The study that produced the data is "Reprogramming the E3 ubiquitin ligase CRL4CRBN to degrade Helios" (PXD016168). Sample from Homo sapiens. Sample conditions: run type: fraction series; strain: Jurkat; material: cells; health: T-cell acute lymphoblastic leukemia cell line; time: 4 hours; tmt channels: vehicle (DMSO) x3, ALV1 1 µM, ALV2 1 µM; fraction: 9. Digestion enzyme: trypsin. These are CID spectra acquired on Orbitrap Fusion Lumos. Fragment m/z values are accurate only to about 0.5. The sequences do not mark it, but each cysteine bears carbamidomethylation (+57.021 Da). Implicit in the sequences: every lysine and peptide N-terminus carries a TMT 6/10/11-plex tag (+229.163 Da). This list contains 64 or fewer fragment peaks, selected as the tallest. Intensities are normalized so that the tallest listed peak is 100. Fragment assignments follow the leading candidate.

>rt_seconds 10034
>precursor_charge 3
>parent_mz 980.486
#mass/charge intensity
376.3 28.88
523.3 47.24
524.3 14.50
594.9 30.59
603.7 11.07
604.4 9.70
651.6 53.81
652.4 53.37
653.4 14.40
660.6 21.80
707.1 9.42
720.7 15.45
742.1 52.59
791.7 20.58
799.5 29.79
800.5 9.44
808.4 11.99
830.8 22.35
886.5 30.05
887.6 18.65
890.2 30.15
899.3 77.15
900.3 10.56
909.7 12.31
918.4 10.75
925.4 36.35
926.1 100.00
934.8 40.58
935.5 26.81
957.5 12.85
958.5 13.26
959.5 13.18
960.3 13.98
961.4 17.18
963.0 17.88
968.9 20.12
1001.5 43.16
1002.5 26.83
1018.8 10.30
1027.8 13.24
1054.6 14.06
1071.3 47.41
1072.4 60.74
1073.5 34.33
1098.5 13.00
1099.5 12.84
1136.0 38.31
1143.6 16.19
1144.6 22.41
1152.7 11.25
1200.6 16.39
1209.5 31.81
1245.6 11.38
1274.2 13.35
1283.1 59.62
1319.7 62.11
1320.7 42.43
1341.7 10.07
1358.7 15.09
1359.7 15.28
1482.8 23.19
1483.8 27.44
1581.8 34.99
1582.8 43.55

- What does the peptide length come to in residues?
  The peptide is 21 residues long.

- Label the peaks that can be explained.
  376.3 is y1, 523.3 is y2, 524.3 is y2 isotope, 652.4 is y3, 653.4 is y3 isotope, 742.1 is b10++, 791.7 is b11++, 799.5 is y4, 800.5 is y4 isotope, 886.5 is y5, 887.6 is y5 isotope, 890.2 is b13-H2O++, 899.3 is b13++, 918.4 is y14++, 925.4 is b14-H2O++, 934.8 is b14++, 1001.5 is y6, 1002.5 is y6 isotope, 1027.8 is b16++, 1054.6 is y7-H2O, 1071.3 is b17++, 1072.4 is y7, 1073.5 is y7 isotope, 1143.6 is y8, 1144.6 is b18++, 1209.5 is b19++, 1319.7 is b9, 1320.7 is b9 isotope, 1341.7 is y10-NH3, 1358.7 is y10, 1359.7 is y10 isotope, 1482.8 is b10, 1581.8 is b11

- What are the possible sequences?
  EIQDDM[Oxidation]QTLYVNTAADSFEFK, 0.99

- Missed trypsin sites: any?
  No.

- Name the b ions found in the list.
  b9, b10, b11, b13, b14, b16, b17, b18 and b19.

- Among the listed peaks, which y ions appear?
  y1, y2, y3, y4, y5, y6, y7, y8, y10 and y14.

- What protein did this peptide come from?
  Structural maintenance of chromosomes flexible hinge domain-containing protein 1 (SMCHD1, A6NHR9), residues 394 to 414.